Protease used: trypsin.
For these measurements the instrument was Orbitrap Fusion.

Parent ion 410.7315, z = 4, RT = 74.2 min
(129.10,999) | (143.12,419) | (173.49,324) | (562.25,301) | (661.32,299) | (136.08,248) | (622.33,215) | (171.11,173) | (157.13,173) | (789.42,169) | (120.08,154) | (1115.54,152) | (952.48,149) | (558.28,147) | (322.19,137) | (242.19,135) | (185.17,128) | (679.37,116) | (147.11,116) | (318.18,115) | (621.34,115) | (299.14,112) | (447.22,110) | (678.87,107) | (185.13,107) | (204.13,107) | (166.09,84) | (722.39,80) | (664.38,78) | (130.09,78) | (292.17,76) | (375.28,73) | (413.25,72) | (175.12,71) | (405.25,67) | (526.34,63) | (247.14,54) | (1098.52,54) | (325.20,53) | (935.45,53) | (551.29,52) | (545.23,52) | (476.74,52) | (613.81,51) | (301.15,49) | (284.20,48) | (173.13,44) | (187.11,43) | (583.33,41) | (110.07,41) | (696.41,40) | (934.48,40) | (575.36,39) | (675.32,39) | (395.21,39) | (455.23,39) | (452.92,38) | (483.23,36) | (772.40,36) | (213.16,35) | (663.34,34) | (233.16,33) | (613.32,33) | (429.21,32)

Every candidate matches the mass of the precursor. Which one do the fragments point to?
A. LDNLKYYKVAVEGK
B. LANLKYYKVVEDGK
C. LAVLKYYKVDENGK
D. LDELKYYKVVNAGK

C, sequence LAVLKYYKVDENGK. Matched ions (b and y): 2 for A, 3 for B, 17 for C and 2 for D.

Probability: 99%
What each peak is: 147.11 [y1], 204.13 [y2], 318.18 [y3], 447.22 [y4], 562.25 [y5], 661.32 [y6], 789.42 [y7], 395.21 [y7(2+)], 952.48 [y8], 476.74 [y8(2+)], 1115.54 [y9], 558.28 [y9(2+)], 622.33 [y10(2+)], 678.87 [y11(2+)], 452.92 [y11(3+)], 185.13 [b2], 284.20 [b3], 129.10 [y1-H2O], 130.09 [y1-NH3], 187.11 [y2-NH3], 301.15 [y3-NH3], 429.21 [y4-H2O], 545.23 [y5-NH3], 772.40 [y7-NH3], 934.48 [y8-H2O], 935.45 [y8-NH3], 1098.52 [y9-NH3], 613.32 [y10-H2O(2+)], 613.81 [y10-NH3(2+)], 157.13 [a2], 143.12 [int. AV-CO], 171.11 [int. AV], 185.17 [int. VL-CO], 213.16 [int. VL], 242.19 [int. LK], 292.17 [int. KY], 405.25 [int. LKY], 455.23 [int. KYY], 583.33 [int. KYYK], 136.08 [immonium Y], 679.37 [y11(2+)+i]